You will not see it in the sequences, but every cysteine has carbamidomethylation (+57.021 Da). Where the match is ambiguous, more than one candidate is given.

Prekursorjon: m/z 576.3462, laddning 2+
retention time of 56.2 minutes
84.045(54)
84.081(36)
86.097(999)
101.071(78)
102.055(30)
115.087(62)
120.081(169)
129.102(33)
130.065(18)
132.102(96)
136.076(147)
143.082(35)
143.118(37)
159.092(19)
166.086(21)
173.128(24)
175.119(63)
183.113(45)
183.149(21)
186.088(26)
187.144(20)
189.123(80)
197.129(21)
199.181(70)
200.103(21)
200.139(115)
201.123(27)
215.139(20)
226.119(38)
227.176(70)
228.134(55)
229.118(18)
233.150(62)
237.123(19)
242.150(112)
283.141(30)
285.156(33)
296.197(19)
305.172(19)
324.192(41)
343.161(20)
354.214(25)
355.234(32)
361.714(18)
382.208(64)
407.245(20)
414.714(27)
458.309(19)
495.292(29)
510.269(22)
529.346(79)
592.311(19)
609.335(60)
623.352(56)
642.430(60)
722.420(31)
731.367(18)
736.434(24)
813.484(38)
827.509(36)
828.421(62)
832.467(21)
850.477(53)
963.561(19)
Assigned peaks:
  189.12 y2+
  228.13 b2+
  510.27 b5+
  609.34 b6+
  722.42 b7+
  850.48 b8+
  963.56 b9+
  592.31 b6-NH3+
  832.47 b8-H2O+
  101.07 a1+
  200.14 a2+
  186.09 QG internal
  197.13 VP internal
  199.18 LL-CO internal
  226.12 PQ internal
  227.18 LL internal
  242.15 LQ internal
  283.14 PQG internal
  285.16 QGV internal
  355.23 LQL internal
  382.21 VPQG internal
  495.29 PQGVL internal
  623.35 PQGVLQ internal
  84.05 Q-NH3 immonium
  86.10 L/I immonium
Best hit: QVPQGVLQLLG, very likely
Modifications: none; Chemical formula: C52H90N14O15; Error: +5.9 ppm; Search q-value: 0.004; Protein: Flagellin (Cthe_2236, A3DHK9); Protein positions: 262-272; Organism: Acetivibrio thermocellus; Residues whose order the peaks leave open: Q1-V2, P3-G5, L10-G11

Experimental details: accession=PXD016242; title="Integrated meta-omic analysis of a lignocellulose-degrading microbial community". Experimental condition: organism: SEM1b microbial consortium (Ruminiclostridium thermocellum, Coprothermobacter proteolyticus, Methanothermobacter thermautotrophicus and others); material: cells from culture; medium: spruce cellulose medium; time: 38 h. Proteolytic enzyme: trypsin. The fragmentation method was HCD, and the measurements were made on Q Exactive.